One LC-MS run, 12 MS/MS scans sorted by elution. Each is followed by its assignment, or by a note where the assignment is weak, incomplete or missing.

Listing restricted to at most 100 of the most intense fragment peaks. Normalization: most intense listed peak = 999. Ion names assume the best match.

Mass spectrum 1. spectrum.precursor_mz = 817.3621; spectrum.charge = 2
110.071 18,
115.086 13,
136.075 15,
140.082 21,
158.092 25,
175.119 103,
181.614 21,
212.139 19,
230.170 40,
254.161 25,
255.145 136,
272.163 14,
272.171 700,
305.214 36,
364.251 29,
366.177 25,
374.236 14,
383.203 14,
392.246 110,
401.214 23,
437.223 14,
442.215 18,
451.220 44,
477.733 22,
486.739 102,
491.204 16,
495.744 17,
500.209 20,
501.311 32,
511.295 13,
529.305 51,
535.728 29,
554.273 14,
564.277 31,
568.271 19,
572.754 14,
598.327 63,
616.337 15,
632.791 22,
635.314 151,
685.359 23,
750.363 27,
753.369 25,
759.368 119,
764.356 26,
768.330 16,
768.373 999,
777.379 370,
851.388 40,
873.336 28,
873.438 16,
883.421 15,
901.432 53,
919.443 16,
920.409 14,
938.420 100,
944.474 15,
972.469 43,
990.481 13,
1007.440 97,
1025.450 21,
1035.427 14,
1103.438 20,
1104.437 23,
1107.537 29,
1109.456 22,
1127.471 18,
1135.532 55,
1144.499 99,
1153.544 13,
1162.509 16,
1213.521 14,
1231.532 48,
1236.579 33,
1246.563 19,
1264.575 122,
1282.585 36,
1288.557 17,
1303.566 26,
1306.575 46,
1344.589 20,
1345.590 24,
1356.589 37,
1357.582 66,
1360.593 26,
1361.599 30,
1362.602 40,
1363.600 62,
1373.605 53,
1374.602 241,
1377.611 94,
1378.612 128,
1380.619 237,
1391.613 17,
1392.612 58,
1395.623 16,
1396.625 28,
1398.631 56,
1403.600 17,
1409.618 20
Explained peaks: imm(H) at 110.071 | imm(Y) at 136.075 | y1-NH3 at 158.092 | y1 at 175.119 | y2-H2O at 254.161 | y2-NH3 at 255.145 | y2 at 272.171 | intact tag at 305.214 | a1 at 364.251 | y3-H2O at 383.203 | b1 at 392.246 | y3 at 401.214 | b6-H3PO4++ at 451.220 | b7-H3PO4++ at 486.739 | b6-H2O++ at 491.204 | b6++ at 500.209 | a2 at 501.311 | b2-H2O at 511.295 | b2 at 529.305 | b7++ at 535.728 | y4 at 564.277 | b8-H3PO4++ at 568.271 | y10-H3PO4++ at 572.754 | b3-H3PO4 at 598.327 | b9-H3PO4++ at 632.791 | y5 at 635.314 | b4-H3PO4 at 685.359 | y6 at 764.356 | prec-H3PO4++ at 768.373 | y7 at 851.388 | b6-H3PO4 at 901.432 | y8-H2O at 920.409 | y8 at 938.420 | b7-H3PO4 at 972.469 | y9-H3PO4 at 1007.440 | b8-H3PO4 at 1135.532 | y10-H3PO4 at 1144.499 | b9-H3PO4 at 1264.575
Candidate sequences:
1) [TMTpro]-SHS[Phospho]SSEAYEPR 80%
2) [TMTpro]-SHSS[Phospho]SEAYEPR 20%
Same sequence; the site is what is uncertain.
Protein: Protein AHNAK2 (AHNAK2, Q8IVF2)
Protein positions: 278-288

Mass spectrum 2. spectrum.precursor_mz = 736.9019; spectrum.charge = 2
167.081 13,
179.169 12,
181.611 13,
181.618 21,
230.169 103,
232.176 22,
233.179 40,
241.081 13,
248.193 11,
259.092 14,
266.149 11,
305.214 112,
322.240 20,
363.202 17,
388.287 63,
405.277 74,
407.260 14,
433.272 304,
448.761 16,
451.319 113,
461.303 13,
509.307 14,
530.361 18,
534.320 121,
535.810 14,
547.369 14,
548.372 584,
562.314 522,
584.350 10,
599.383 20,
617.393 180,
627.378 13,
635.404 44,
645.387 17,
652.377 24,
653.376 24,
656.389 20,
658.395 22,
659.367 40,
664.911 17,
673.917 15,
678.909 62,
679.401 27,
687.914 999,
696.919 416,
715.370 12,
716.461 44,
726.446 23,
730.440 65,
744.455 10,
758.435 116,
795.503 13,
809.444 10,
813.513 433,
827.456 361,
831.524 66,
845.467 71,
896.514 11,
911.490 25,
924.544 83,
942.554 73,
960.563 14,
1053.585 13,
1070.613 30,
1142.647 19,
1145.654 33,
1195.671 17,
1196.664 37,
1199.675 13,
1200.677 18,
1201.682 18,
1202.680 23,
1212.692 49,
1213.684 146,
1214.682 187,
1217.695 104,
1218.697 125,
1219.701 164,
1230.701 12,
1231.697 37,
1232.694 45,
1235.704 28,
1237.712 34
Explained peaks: intact tag at 305.214 | a1 at 405.277 | y5-H3PO4++ at 407.260 | b1 at 433.272 | y1 at 451.319 | y2-H2O at 530.361 | a2 at 534.320 | y2 at 548.372 | b2 at 562.314 | y3-H3PO4 at 617.393 | b3 at 659.367 | prec-H3PO4++ at 687.914 | y3 at 715.370 | y4-H3PO4 at 716.461 | a4 at 730.440 | b4 at 758.435 | y5-H3PO4 at 813.513 | b5-H3PO4 at 827.456 | y5 at 911.490 | y6-H3PO4 at 942.554
Candidate sequences:
1) [TMTpro]-QEPVS[Phospho]PK[TMTpro] 99%
PTMs: a TMTpro tag on the N-terminus, phosphorylation on S5 and a TMTpro tag on K7
Theoretical neutral mass: 1471.7933 Da
Protein: Nuclear receptor coactivator 2 (NCOA2, Q15596)
Protein positions: 732-738

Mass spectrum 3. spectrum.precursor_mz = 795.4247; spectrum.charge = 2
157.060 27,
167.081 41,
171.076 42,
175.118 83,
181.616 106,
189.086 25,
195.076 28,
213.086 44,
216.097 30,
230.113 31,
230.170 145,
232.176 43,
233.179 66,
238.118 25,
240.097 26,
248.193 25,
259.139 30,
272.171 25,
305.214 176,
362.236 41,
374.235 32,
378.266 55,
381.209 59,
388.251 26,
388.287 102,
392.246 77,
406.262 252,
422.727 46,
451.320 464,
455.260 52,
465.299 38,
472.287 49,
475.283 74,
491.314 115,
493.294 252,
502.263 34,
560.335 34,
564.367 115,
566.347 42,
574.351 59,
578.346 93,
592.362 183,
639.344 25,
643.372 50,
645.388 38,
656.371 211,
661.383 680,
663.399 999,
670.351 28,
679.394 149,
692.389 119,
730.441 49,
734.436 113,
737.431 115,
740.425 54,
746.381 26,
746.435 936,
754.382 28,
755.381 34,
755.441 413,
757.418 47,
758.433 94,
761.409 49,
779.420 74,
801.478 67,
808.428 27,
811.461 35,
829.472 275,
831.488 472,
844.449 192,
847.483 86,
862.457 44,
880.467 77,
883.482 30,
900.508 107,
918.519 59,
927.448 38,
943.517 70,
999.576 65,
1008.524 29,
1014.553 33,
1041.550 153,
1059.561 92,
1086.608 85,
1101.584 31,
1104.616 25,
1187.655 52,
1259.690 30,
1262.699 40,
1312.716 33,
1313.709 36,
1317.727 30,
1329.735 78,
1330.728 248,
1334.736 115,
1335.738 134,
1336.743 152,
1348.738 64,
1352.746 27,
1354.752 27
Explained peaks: int(PD) at 213.086 | intact tag at 305.214 | a1 at 378.266 | b1 at 406.262 | y1 at 451.320 | a2 at 465.299 | b2-H2O at 475.283 | b2 at 493.294 | a3 at 564.367 | y2 at 566.347 | b3-H2O at 574.351 | b3 at 592.362 | y3-H2O at 645.388 | b4-H3PO4 at 661.383 | y3 at 663.399 | y4 at 734.436 | prec-H3PO4++ at 746.435 | b5-H3PO4 at 758.433 | b6-H3PO4 at 829.472 | y5 at 831.488 | y6-H3PO4 at 900.508 | b6 at 927.448 | y7-H3PO4 at 999.576 | b8-H3PO4 at 1041.550 | y8-H3PO4 at 1086.608
Candidate sequences:
1) [TMTpro]-TSVS[Phospho]PAPDK[TMTpro] 99%
PTMs: a TMTpro tag on the N-terminus, phosphorylation on S4 and a TMTpro tag on K9
Theoretical neutral mass: 1588.8359 Da
Protein: Zinc finger protein 217 (ZNF217, O75362)
Protein positions: 845-853

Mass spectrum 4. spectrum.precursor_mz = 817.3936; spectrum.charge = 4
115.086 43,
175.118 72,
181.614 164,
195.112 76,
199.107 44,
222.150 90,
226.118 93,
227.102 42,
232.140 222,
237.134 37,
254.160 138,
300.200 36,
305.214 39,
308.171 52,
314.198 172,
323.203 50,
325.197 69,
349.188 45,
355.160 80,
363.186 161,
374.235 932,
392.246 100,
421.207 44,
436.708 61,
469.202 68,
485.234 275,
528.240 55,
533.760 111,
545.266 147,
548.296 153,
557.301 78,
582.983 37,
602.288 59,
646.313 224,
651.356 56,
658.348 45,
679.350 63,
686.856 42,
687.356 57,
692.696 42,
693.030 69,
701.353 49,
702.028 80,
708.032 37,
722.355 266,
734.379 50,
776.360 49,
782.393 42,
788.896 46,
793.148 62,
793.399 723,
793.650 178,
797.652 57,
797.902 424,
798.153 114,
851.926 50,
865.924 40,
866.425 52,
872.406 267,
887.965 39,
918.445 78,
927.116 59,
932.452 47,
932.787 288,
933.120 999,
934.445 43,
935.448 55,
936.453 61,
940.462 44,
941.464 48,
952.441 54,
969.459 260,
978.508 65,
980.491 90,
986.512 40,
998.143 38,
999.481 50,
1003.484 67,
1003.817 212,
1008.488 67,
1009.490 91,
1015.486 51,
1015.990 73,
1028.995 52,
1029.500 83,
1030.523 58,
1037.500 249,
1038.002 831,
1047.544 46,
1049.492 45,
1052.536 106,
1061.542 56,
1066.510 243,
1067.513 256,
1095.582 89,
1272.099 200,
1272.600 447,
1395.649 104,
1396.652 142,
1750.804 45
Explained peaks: y1 at 175.118 | y2 at 232.140 | intact tag at 305.214 | b3-H3PO4++ at 314.198 | int(PAR) at 325.197 | int(PQE) at 355.160 | b3++ at 363.186 | int(PPPE) at 421.207 | y8++ at 436.708 | int(PQQD) at 469.202 | y9++ at 485.234 | y5-NH3 at 528.240 | y10++ at 533.760 | y5 at 545.266 | b7-H3PO4++ at 548.296 | y6 at 646.313 | int(PARPQE) at 679.350 | int(PRPQQD) at 722.355 | y8 at 872.406 | y25+++ at 932.452 | b13++ at 936.453 | y9-NH3 at 952.441 | y9 at 969.459 | b15-H3PO4++ at 986.512 | y19-NH3++ at 1028.995 | y19-NH3++ isotope at 1029.500 | y19++ at 1037.500 | y10-NH3 at 1049.492 | y10 at 1066.510 | y10 isotope at 1067.513 | b7-H3PO4 at 1095.582 | b8-H2O at 1272.600 | y13 at 1395.649 | y13 isotope at 1396.652
Candidate sequences:
1) [TMTpro]-S[Phospho]PRPQQDPARPQEPTMPPPETPSEGR 99%
PTMs: a TMTpro tag on the N-terminus and phosphorylation on S1
Theoretical neutral mass: 3265.5512 Da
Protein: Protein PML (PML, P29590)
Protein positions: 8-33

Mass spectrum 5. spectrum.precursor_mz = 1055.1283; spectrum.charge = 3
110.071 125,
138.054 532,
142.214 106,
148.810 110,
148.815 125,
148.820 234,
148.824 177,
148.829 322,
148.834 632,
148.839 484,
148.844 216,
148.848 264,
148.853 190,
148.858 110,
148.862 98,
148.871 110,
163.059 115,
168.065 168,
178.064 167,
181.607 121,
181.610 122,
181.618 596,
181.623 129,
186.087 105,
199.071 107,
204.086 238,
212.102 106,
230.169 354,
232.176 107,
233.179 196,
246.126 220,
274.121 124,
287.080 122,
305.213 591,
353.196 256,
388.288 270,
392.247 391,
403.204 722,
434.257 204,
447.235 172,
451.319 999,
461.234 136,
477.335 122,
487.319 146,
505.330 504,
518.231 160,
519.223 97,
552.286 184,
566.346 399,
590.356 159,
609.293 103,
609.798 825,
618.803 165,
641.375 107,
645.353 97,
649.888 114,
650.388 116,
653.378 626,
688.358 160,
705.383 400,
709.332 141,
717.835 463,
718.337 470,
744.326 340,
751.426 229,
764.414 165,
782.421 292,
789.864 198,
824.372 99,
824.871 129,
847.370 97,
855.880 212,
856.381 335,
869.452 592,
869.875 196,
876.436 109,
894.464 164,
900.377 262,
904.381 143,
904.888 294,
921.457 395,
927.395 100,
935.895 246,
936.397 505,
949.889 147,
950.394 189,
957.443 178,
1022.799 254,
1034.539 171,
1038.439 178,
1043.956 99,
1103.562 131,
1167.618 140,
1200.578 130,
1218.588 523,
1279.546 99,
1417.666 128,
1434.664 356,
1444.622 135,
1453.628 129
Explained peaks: intact tag at 305.213 | b3++ at 353.196 | b1 at 434.257 | y1 at 451.319 | b5++ at 461.234 | b7-H3PO4++ at 552.286 | y2 at 566.346 | b2 at 590.356 | b8-H3PO4++ at 609.798 | y3 at 653.378 | b3-NH3 at 688.358 | b3 at 705.383 | b10-H3PO4++ at 717.835 | b10-H3PO4++ isotope at 718.337 | y4-H2O at 764.414 | y4 at 782.421 | b12-H3PO4++ at 789.864 | y5 at 869.452 | b13-H3PO4++ at 869.875 | b5 at 921.457 | b14-H3PO4++ at 949.889 | b14-H3PO4++ isotope at 950.394 | b6 at 1034.539 | b7-H3PO4 at 1103.562 | y8 at 1167.618 | b8-H3PO4 at 1218.588 | b10-H3PO4 at 1434.664
Candidate sequences:
1) [TMTpro]-ERDSELS[Phospho]DTDSGC[Carbamidomethyl]C[Carbamidomethyl]LGQSESDK[TMTpro] 98%
PTMs: a TMTpro tag on the N-terminus, phosphorylation on S7, carbamidomethylation on C13, carbamidomethylation on C14 and a TMTpro tag on K22
Theoretical neutral mass: 3162.3616 Da
Protein: E3 ubiquitin-protein ligase UHRF1 (UHRF1, Q96T88)
Protein positions: 85-106

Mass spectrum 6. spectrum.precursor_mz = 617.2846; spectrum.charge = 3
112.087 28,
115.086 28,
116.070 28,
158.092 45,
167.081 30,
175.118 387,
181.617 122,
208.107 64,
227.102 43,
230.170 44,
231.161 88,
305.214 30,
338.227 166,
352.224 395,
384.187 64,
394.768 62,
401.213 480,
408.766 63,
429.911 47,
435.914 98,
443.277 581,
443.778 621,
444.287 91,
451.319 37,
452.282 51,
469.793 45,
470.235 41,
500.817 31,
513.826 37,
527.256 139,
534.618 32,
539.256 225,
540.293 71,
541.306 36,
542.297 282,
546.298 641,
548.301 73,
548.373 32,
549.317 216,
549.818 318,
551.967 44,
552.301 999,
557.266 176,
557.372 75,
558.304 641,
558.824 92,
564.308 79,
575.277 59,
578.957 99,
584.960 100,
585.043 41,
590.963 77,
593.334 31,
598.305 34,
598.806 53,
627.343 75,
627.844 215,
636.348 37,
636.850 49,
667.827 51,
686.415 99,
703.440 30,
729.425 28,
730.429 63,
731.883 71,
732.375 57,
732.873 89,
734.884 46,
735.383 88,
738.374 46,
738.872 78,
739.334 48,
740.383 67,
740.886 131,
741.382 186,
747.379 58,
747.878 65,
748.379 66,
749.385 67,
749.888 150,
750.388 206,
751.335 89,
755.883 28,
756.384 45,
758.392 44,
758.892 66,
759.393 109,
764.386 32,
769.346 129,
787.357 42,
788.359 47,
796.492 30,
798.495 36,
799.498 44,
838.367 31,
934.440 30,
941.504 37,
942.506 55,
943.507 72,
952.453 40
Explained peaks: imm(R-NH3) at 112.087 | y1-NH3 at 158.092 | y1 at 175.118 | b1++ at 231.161 | intact tag at 305.214 | b3++ at 352.224 | y3-NH3 at 384.187 | y3 at 401.213 | b4++ at 408.766 | b5-H3PO4++ at 443.277 | b5-H3PO4++ isotope at 443.778 | y4-H3PO4 at 470.235 | b7-H3PO4++ at 549.317 | y5-H3PO4 at 557.266 | b2-NH3 at 557.372 | b7++ at 598.305 | b3-NH3 at 686.415 | b3 at 703.440 | y7-H3PO4 at 769.346 | b4-NH3 at 799.498 | b11++ at 838.367
Candidate sequences:
1) [TMTpro]-RLEIS[Phospho]PDSS[Phospho]PER 95%
PTMs: a TMTpro tag on the N-terminus, phosphorylation on S5 and phosphorylation on S9
Theoretical neutral mass: 1848.8345 Da
Protein: Plakophilin-2 (PKP2, Q99959)
Protein positions: 147-158

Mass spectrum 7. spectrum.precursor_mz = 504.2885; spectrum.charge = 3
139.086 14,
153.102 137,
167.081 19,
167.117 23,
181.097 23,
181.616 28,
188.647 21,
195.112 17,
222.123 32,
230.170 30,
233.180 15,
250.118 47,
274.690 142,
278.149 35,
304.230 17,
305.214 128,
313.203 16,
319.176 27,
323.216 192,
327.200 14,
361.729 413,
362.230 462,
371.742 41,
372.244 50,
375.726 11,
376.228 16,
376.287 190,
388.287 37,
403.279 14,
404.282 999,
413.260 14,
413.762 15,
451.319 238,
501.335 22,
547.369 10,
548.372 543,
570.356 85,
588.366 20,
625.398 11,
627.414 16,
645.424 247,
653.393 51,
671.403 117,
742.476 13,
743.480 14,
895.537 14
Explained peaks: int(PP-CO) at 167.117 | int(PP) at 195.112 | y2++ at 274.690 | intact tag at 305.214 | y3++ at 323.216 | y4++ at 371.742 | a1 at 376.287 | b1 at 404.282 | y5-H3PO4++ at 413.260 | y5-H3PO4++ isotope at 413.762 | y1 at 451.319 | b2 at 501.335 | y2 at 548.372 | b3-H2O at 570.356 | b3 at 588.366 | y3-H2O at 627.414 | y3 at 645.424 | b4-H3PO4 at 671.403 | y4 at 742.476
Candidate sequences:
1) [TMTpro]-VPST[Phospho]PPPK[TMTpro] 98%
PTMs: a TMTpro tag on the N-terminus, phosphorylation on T4 and a TMTpro tag on K8
Theoretical neutral mass: 1509.8453 Da
Protein: Splicing factor, arginine/serine-rich 19 (SCAF1, Q9H7N4)
Protein positions: 973-980

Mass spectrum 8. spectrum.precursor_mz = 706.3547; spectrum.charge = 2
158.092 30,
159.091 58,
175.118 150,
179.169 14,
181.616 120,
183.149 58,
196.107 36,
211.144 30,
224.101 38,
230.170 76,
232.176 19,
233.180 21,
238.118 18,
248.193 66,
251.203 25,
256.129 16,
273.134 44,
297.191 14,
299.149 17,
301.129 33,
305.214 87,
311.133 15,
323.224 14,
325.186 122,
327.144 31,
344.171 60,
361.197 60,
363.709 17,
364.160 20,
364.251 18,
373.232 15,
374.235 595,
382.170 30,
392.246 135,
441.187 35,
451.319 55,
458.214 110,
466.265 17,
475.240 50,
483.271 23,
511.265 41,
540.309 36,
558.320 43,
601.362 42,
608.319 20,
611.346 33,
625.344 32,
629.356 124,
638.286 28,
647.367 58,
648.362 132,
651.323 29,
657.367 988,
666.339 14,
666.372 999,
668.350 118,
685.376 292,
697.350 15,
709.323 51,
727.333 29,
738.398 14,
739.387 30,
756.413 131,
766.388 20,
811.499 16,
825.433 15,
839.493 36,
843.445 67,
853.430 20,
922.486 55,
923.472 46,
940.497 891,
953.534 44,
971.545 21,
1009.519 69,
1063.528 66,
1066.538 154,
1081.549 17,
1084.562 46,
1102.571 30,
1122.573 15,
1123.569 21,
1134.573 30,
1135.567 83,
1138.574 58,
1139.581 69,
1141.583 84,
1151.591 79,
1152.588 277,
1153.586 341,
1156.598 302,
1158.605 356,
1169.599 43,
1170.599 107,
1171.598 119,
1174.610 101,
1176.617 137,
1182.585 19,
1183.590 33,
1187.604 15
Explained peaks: y1-NH3 at 158.092 | imm(W) at 159.091 | y1 at 175.118 | int(PSA-H2O) at 238.118 | int(PSA) at 256.129 | intact tag at 305.214 | int(PIN) at 325.186 | y2-NH3 at 344.171 | y2 at 361.197 | y3-NH3 at 458.214 | int(PSAPI) at 466.265 | y3 at 475.240 | int(PINW) at 511.265 | b3-H3PO4 at 558.320 | b4-H3PO4 at 629.356 | b3-H2O at 638.286 | prec-H3PO4++ at 657.367 | y5-NH3 at 668.350 | y5 at 685.376 | prec-H2O++ at 697.350 | b4-H2O at 709.323 | b4 at 727.333 | y6-NH3 at 739.387 | y6 at 756.413 | y7-H2O at 825.433 | b6-H3PO4 at 839.493 | y7 at 843.445 | y8-H2O at 922.486 | y8-NH3 at 923.472 | y8 at 940.497 | b7-H3PO4 at 953.534
Candidate sequences:
1) [TMTpro]-S[Phospho]PSAPINWR 99%
PTMs: a TMTpro tag on the N-terminus and phosphorylation on S1
Theoretical neutral mass: 1410.6982 Da
Protein: Mitogen-activated protein kinase kinase kinase 3 (MAP3K3, Q99759)
Protein positions: 355-363

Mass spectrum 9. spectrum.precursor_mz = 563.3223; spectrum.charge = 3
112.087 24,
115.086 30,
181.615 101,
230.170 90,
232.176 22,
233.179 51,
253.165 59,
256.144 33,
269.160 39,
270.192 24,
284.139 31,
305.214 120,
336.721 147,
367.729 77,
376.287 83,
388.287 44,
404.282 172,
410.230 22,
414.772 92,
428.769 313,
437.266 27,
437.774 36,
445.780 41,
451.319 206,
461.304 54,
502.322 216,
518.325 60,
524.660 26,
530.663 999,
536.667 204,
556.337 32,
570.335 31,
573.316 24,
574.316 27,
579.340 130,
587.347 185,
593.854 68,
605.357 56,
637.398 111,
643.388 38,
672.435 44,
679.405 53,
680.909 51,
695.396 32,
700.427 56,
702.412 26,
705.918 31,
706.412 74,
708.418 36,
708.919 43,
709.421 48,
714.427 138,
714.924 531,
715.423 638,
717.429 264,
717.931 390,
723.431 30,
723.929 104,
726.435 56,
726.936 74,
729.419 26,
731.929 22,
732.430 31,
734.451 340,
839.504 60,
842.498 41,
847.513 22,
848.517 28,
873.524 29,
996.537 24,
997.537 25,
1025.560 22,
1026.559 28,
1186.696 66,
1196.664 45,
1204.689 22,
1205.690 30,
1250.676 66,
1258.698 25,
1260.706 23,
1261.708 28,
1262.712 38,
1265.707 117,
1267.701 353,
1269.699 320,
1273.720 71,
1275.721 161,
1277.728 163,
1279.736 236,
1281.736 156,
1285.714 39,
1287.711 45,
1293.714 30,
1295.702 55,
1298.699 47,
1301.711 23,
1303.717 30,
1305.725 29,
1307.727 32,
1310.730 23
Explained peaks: imm(R-NH3) at 112.087 | intact tag at 305.214 | y3++ at 367.729 | a1 at 376.287 | b1 at 404.282 | b6-H3PO4++ at 428.769 | y4-NH3++ at 437.266 | y4++ at 445.780 | y1 at 451.319 | b2 at 461.304 | y5++ at 502.322 | b3 at 518.325 | prec-H3PO4+++ at 530.663 | b8-H3PO4++ at 570.335 | b4-H3PO4 at 587.347 | y8-H3PO4++ at 593.854 | y2 at 637.398 | b5-H3PO4 at 700.427 | y3-NH3 at 717.429 | y3 at 734.451 | y4-NH3 at 873.524 | y8-H3PO4 at 1186.696
Candidate sequences:
1) [TMTpro]-VGGS[Phospho]IRPWK[TMTpro] 99%
PTMs: a TMTpro tag on the N-terminus, phosphorylation on S4 and a TMTpro tag on K9
Theoretical neutral mass: 1686.9468 Da
Protein: Rho GTPase-activating protein 21 (ARHGAP21, Q5T5U3)
Protein positions: 951-959

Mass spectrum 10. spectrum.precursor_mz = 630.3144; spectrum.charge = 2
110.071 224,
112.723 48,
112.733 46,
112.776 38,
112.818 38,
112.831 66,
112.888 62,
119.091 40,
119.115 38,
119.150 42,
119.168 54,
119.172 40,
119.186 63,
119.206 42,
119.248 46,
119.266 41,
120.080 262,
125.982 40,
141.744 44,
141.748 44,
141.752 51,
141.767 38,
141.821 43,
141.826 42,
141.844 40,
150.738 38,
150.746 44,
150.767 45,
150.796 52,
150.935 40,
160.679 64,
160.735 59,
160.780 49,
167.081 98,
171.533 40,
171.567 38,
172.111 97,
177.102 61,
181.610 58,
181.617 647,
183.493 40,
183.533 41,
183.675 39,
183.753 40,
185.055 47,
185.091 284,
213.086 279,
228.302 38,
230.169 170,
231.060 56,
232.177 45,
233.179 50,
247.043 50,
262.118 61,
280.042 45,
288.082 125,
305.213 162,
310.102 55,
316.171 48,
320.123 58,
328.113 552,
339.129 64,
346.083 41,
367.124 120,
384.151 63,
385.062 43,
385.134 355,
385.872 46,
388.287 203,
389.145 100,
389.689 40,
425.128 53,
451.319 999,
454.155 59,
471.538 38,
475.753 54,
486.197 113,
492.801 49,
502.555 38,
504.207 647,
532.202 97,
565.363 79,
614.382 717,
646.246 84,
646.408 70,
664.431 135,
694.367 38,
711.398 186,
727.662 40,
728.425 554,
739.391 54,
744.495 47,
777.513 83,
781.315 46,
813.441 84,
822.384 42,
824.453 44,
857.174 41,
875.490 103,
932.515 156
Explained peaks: b2-H2O at 167.081 | b2 at 185.091 | intact tag at 305.213 | y1 at 451.319
Candidate sequences:
1) [Acetyl]-AASS[Phospho]LEQK[TMTpro] 60%
2) [Acetyl]-AAS[Phospho]SLEQK[TMTpro] 20%
Same sequence; the site is what is uncertain.

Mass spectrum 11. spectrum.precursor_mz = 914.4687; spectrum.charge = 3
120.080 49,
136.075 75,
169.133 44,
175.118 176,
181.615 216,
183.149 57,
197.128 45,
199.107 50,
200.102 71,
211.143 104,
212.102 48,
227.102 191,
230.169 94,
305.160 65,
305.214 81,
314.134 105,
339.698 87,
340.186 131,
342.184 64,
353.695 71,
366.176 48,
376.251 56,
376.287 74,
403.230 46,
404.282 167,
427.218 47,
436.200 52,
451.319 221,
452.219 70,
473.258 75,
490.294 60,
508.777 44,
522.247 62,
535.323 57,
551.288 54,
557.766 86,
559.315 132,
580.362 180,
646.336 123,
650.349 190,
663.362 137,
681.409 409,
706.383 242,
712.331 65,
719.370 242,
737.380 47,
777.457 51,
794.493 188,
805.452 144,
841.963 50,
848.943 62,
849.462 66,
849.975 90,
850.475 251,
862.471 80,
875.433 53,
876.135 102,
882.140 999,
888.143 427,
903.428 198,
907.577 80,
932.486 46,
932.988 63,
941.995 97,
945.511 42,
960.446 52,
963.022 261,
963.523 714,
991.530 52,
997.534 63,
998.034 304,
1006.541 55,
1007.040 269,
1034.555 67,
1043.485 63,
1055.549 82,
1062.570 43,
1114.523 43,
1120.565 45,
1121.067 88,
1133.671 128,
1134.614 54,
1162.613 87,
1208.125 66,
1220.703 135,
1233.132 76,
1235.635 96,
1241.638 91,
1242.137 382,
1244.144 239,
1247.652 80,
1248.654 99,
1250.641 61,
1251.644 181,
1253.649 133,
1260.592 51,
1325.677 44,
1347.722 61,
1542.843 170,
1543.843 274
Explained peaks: imm(F) at 120.080 | y1 at 175.118 | y2-NH3 at 305.160 | intact tag at 305.214 | a1 at 376.287 | b1 at 404.282 | y3-NH3 at 436.200 | b2 at 535.323 | b7-H3PO4++ at 551.288 | y5-NH3 at 646.336 | b3 at 650.349 | y5 at 663.362 | b4-H3PO4 at 719.370 | y7 at 849.462 | y15++ at 849.975 | y17++ at 963.022 | y18-H3PO4++ at 997.534 | y9 at 1062.570 | y20-H3PO4++ at 1120.565 | y20-H3PO4++ isotope at 1121.067 | y11 at 1247.652 | y11 isotope at 1248.654 | y14 at 1542.843 | y14 isotope at 1543.843
Candidate sequences:
1) [TMTpro]-VMDS[Phospho]PERPVVNANVSVPLMFR 99%
PTMs: a TMTpro tag on the N-terminus and phosphorylation on S4
Theoretical neutral mass: 2740.3766 Da
Protein: Spindle and centriole-associated protein 1 (SPICE1, Q8N0Z3)
Protein positions: 474-494

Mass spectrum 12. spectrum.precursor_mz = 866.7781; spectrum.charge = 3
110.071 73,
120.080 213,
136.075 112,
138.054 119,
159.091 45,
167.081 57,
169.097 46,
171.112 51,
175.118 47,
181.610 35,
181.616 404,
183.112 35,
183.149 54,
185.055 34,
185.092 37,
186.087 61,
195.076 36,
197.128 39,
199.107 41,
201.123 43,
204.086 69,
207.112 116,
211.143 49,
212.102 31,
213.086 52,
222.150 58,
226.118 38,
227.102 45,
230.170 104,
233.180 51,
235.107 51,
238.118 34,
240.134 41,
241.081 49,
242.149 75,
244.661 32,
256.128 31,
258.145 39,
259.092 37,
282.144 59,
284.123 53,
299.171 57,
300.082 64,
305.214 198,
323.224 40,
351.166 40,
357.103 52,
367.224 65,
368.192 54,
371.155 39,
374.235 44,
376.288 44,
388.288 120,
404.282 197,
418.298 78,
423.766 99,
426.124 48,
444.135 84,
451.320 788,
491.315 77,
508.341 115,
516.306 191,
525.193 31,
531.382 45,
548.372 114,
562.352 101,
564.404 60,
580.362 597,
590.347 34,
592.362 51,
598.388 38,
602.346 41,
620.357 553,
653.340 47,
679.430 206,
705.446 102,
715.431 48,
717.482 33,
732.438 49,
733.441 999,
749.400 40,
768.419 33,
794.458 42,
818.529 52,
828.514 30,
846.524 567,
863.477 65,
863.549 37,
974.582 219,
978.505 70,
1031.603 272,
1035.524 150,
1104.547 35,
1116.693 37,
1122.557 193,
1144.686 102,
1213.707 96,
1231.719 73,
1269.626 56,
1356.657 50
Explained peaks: imm(F) at 120.080 | int(GL) at 171.112 | int(LS-H2O) at 183.112 | int(QG) at 186.087 | int(LS) at 201.123 | int(SF-CO) at 207.112 | int(SF) at 235.107 | int(GLS-H2O) at 240.134 | int(LQ) at 242.149 | int(GLS) at 258.145 | int(LQG) at 299.171 | intact tag at 305.214 | a1 at 376.288 | b1 at 404.282 | y1 at 451.320 | b2 at 491.315 | y2-H2O at 562.352 | y2 at 580.362 | a3 at 592.362 | b3-H2O at 602.346 | b3 at 620.357 | y3 at 679.430 | a4 at 705.446 | b4-H2O at 715.431 | b4 at 733.441 | y4 at 794.458 | a5 at 818.529 | b5-H2O at 828.514 | b5 at 846.524 | y5-H3PO4 at 863.477 | b6 at 974.582 | y6-H3PO4 at 978.505 | b7 at 1031.603 | y7-H3PO4 at 1035.524 | a8 at 1116.693 | y8-H3PO4 at 1122.557 | b8 at 1144.686 | b9-H2O at 1213.707 | b9 at 1231.719 | y9-H3PO4 at 1269.626 | y10-H3PO4 at 1356.657
Candidate sequences:
1) [TMTpro]-VSELLQGLSFSGDS[Phospho]DVEK[TMTpro] 98%
PTMs: a TMTpro tag on the N-terminus, phosphorylation on S14 and a TMTpro tag on K18
Theoretical neutral mass: 2597.3123 Da
Protein: PiggyBac transposable element-derived protein 1 (PGBD1, Q96JS3)
Protein positions: 350-367

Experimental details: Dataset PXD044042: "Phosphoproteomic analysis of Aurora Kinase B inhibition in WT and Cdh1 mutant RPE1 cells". Sample organism: Homo sapiens. Urea lysis, reduction/alkylation, LysC/trypsin digestion, TMT16 labelling, pooling, Fe-NTA phosphopeptide enrichment, StageTip desalting; hrMS2 on Orbitrap Eclipse (flow-through fractionated by basic reverse phase for RTS-SPS-MS3). Sample details: strain: RPE1; material: cells; tmt mix: wild type and Cdh1 mutant, barasertib and untreated. Cleavage enzyme: trypsin. The instrument in this experiment was Orbitrap Eclipse; ions were fragmented by HCD.